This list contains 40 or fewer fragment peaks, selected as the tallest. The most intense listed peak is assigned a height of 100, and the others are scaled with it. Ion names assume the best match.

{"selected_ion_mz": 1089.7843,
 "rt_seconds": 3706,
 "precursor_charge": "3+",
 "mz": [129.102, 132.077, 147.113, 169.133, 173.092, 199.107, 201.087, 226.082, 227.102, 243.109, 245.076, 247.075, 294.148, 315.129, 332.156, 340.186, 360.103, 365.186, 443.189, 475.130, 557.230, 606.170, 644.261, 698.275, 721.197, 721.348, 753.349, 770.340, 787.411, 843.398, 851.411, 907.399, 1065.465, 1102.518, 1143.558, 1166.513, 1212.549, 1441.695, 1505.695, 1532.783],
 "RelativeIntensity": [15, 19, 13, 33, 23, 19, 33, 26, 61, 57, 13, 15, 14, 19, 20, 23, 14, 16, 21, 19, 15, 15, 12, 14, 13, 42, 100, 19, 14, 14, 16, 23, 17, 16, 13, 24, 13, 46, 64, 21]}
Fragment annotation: y1-H2O = 129.102, y1 = 147.113, a2 = 173.092, internal-PE-CO = 199.107, b2 = 201.087, internal-PE = 227.102, internal-NQ = 243.109, internal-DE = 245.076, internal-MD = 247.075, y2 = 294.148, b3 = 315.129, internal-PEI = 340.186, internal-DED = 360.103, y3 = 365.186, b4 = 443.189, internal-DEDD = 475.130, b5 = 557.230, b6 = 644.261, b7-NH3 = 698.275, y13-CH4SO(2+) = 721.348, y13(2+) = 753.349, y6 = 770.340, y7-CH4SO = 843.398, y15(2+) = 851.411, y7 = 907.399, y9 = 1065.465, y10-CH4SO = 1102.518, y10 = 1166.513, y13-CH4SO = 1441.695, y13 = 1505.695
Likeliest peptide: AENQNSAMDMDEDDPVPEITSAHFEEAM[Oxidation]K
Posterior probability: 0.99
Not ruled out: none close
Calculated mass: 3266.3326 Da; Precursor mass error: -0.5 ppm; Share of listed intensity explained: 81%; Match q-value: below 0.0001; Order not fixed by the main ion series: A1-E2, A7-D14, P15-V16, P17-I19, S21-A22, F24-E26

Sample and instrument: Biological source: Drosophila melanogaster. Digestion of the proteins employed trypsin. Acquisition details: instrument Q Exactive, fragmentation HCD.